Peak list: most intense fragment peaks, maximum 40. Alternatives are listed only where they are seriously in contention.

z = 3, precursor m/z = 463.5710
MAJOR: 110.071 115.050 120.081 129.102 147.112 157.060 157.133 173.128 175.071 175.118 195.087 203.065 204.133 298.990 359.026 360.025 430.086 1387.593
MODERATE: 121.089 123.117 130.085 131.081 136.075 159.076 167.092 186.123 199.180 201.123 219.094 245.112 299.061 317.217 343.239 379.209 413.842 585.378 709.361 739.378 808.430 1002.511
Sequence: SDALGHVFNMIGK [very high, 99%]
Chemical formula: C61H97N17O18S | Calculated monoisotopic mass: 1387.6918 Da | Matched intensity: 39% | Backbone bonds with an ion: 7 of 12 | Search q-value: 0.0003 | Protein: Phosphatidate phosphatase (DASC09_039780, A0AAV5QPD2) | Location: 361-373 | Order not shown by the fragments: S1-D2, A3-L4, G5-H6, F8-M10
Peak labels:
110.071: imm(H)
120.081: imm(F)
129.102: y1-H2O+
130.085: y1-NH3+
147.112: y1+
175.071: a2+
186.123: y2-H2O+
203.065: b2+
204.133: y2+
317.217: y3+
379.209: internal ALGH
709.361: y6+
808.430: y7+
1002.511: y9+

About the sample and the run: Digest: trypsin. Instrument | Q Exactive. Fragment peaks have been charge-reduced to 1+ wherever their charge could be determined.